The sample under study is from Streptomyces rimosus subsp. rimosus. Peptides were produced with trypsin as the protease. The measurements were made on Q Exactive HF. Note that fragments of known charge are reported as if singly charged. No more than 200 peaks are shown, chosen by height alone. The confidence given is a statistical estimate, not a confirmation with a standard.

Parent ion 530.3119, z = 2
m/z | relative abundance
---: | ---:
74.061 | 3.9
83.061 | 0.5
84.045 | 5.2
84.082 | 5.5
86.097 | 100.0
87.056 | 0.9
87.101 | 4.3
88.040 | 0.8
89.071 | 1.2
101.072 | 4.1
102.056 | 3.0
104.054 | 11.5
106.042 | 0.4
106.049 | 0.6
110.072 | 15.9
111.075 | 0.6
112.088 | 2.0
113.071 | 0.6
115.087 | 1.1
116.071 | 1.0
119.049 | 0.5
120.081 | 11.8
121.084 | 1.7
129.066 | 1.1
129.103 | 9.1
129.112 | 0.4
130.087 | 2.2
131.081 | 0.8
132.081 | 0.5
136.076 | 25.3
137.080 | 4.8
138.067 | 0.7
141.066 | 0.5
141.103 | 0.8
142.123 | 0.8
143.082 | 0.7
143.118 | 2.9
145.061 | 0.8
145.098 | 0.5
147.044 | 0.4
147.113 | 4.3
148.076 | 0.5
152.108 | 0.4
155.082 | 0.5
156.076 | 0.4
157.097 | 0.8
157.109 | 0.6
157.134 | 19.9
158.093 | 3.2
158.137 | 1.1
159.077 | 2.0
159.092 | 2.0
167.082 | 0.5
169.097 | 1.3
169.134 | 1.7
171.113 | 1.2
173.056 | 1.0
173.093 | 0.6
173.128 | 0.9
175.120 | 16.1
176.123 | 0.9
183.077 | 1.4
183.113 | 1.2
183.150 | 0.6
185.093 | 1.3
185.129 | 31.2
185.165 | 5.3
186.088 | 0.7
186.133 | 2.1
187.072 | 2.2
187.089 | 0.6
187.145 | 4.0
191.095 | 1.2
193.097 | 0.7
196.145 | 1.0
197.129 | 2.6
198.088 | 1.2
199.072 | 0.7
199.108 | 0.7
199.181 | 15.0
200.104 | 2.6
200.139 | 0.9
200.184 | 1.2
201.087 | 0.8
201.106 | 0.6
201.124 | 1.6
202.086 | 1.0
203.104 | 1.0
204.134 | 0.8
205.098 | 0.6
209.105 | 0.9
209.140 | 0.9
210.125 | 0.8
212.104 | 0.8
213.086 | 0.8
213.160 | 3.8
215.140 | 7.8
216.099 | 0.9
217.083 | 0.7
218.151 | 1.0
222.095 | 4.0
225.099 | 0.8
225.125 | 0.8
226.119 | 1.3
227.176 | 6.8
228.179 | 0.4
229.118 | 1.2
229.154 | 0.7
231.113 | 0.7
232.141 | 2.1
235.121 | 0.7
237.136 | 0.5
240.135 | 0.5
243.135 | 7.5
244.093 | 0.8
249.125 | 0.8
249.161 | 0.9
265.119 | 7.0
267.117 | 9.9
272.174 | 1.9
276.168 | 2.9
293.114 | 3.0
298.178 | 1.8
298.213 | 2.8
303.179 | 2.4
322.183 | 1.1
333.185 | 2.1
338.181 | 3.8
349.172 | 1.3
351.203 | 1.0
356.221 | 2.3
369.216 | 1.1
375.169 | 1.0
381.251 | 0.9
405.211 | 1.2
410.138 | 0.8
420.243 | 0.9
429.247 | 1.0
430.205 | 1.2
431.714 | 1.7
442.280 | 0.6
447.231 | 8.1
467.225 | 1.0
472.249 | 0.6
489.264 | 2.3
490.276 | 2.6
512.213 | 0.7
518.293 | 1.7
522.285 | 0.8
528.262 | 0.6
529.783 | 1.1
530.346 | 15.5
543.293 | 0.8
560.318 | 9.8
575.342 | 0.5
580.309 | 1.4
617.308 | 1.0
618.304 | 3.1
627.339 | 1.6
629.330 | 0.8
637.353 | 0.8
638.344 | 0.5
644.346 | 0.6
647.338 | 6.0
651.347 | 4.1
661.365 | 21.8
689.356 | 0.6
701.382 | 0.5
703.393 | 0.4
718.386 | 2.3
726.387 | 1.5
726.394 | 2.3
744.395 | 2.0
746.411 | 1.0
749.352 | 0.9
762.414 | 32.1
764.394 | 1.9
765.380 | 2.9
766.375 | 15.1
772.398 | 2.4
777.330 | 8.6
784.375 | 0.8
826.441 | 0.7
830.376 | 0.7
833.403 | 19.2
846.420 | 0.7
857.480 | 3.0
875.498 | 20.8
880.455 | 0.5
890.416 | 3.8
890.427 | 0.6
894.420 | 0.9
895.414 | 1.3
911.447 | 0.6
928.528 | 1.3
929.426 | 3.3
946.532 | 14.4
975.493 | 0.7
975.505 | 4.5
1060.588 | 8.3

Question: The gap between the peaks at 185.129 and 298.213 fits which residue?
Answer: Here the gap is 113.084, a match for leucine or isoleucine (L/I) with its residue mass of 113.084.

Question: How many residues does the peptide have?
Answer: The peptide has 10 residues.

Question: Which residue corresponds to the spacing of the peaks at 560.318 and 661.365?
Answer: The peaks are 101.047 apart, matching threonine (T) with residue mass 101.048.

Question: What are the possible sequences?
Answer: IALTTLNTGR (near certain, 99%)

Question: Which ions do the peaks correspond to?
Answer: 74.061 imm. T, 86.097 imm. L/I, 87.056 imm. N, 87.101 imm. L/I 13C, 112.088 imm. R-NH3, 129.112 imm. R, 131.081 internal-TG-CO, 141.066 internal-TG-H2O, 157.109 y1-H2O, 157.134 a2, 158.093 y1-NH3, 158.137 a2 13C, 159.077 internal-TG, 175.120 y1, 176.123 y1 13C, 185.093 internal-TT-H2O, 185.129 b2, 186.133 b2 13C, 187.145 internal-LT-CO, 197.129 internal-LT-H2O, 198.088 internal-NT-H2O, 203.104 internal-TT, 215.140 internal-LT, 216.099 internal-NT, 232.141 y2, 298.213 b3, 322.183 y6-H2O++, 333.185 y3, 381.251 b4-H2O, 429.247 y8-H2O++, 430.205 y4-NH3, 447.231 y4, 543.293 y5-NH3, 560.318 y5, 661.365 y6, 744.395 y7-H2O, 762.414 y7, 857.480 y8-H2O, 875.498 y8, 928.528 y9-H2O, 946.532 y9